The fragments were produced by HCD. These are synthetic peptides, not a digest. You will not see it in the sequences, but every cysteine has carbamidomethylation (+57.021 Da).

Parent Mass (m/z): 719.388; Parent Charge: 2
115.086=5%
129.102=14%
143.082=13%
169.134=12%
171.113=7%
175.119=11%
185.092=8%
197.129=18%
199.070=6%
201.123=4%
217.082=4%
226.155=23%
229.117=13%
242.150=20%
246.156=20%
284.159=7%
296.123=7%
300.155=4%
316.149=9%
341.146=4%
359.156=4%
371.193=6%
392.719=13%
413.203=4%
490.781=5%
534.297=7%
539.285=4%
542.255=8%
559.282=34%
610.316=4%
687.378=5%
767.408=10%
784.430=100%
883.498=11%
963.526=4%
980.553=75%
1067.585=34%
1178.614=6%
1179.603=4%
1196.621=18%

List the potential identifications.
AAVESPVPKPSEAR
Estimated probability: 99%
Alternatives: -

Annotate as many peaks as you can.
115.086 (a2); 143.082 (b2); 169.134 (int. PV-CO); 171.113 (int. AV); 175.119 (y1); 185.092 (int. SP); 197.129 (int. PV); 199.070 (int. ES-H2O); 201.123 (int. VE-CO); 217.082 (int. ES); 226.155 (int. PK); 229.117 (int. VE); 242.150 (b3); 246.156 (y2); 284.159 (int. SPV); 300.155 (int. AVE); 316.149 (int. VES); 371.193 (b4); 392.719 (y7 2+); 413.203 (int. VESP); 490.781 (y9 2+); 534.297 (y10 2+); 539.285 (int. PKPSE); 542.255 (y5-NH3); 559.282 (y5); 610.316 (int. PKPSEA); 687.378 (y6); 767.408 (y7-NH3); 784.430 (y7); 883.498 (y8); 963.526 (y9-NH3); 980.553 (y9); 1067.585 (y10); 1178.614 (y11-H2O); 1179.603 (y11-NH3); 1196.621 (y11)